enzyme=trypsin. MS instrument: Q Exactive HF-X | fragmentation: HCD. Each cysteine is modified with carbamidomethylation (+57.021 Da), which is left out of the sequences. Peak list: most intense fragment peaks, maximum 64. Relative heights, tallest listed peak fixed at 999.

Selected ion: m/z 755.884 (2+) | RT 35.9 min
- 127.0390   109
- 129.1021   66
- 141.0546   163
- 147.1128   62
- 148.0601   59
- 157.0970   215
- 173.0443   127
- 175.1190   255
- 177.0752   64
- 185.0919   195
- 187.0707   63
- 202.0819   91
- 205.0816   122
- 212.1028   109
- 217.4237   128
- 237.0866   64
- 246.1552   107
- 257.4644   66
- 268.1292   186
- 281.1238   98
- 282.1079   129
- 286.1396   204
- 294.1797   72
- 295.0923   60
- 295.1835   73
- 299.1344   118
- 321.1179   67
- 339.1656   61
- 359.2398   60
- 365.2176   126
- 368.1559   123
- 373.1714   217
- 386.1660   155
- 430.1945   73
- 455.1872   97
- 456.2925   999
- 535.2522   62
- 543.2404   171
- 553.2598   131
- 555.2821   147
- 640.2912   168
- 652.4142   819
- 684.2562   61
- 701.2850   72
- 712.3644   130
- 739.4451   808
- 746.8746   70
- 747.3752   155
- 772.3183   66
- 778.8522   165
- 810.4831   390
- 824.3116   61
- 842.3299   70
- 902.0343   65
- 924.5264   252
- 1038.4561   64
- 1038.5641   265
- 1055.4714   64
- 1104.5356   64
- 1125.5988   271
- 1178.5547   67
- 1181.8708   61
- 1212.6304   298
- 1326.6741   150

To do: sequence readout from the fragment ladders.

Precursor m/z = 755.884, charge = 2+, neutral mass = 1509.753 Da.

From a start of water plus a proton (19.018), the y ions read from the C-terminal end:
y1 175.1190: +156.1012 = R
y2 246.1552: +71.0362 = A
y3 359.2398: +113.0846 = L/I
y4 456.2925: +97.0527 = P
y6 652.4142: +196.1217 = a gap that fits P + V (order open)
y7 739.4451: +87.0309 = S
y8 810.4831: +71.0380 = A
y9 924.5264: +114.0433 = N
y10 1038.5641: +114.0377 = N
y11 1125.5988: +87.0347 = S
y12 1212.6304: +87.0316 = S
y13 1326.6741: +114.0437 = N
From the end of the y ladder to the whole peptide (MH+): 184.09 = a gap that fits P + S (order open)

In the b series, reading runs from the N-terminus and begins at a proton (1.007):
b2 185.0919: +184.0846 = a gap that fits P + S (order open)
b3 299.1344: +114.0425 = N
b4 386.1660: +87.0316 = S
b? 701.2850: +315.1190 = a gap that fits E + W (order open)
b? 772.3183: +71.0333 = A
b? 1055.4714: +283.1531 = an unassigned stretch

What the steps support is [184.0846]NSSNNAS[196.1217]PLAR; they leave the rest open. L = Leu or Ile.

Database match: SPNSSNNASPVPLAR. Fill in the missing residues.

The gap of 184.0846 is SP, calculated 184.085.
The gap of 196.1217 is PV, calculated 196.121.
The whole peptide comes to 1509.754 Da, against 1509.753 measured.

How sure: 0.99
Fragment annotation: 175.1190 is y1+; 246.1552 is y2+; 359.2398 is y3+; 456.2925 is y4+; 652.4142 is y6+; 739.4451 is y7+; 810.4831 is y8+; 924.5264 is y9+; 1038.5641 is y10+; 1125.5988 is y11+; 1212.6304 is y12+; 1326.6741 is y13+; 712.3644 is y14++; 185.0919 is b2+; 299.1344 is b3+; 386.1660 is b4+; 701.2850 is b7+; 772.3183 is b8+; 1055.4714 is b11+; 281.1238 is b3-H2O+; 282.1079 is b3-NH3+; 368.1559 is b4-H2O+; 455.1872 is b5-H2O+; 684.2562 is b7-NH3+; 842.3299 is b9-NH3+; 1038.4561 is b11-NH3+; 157.0970 is a2+; 746.8746 is prec-H2O++; 747.3752 is prec-NH3++; 202.0819 is internal-NS; 212.1028 is internal-PN; 294.1797 is internal-PVP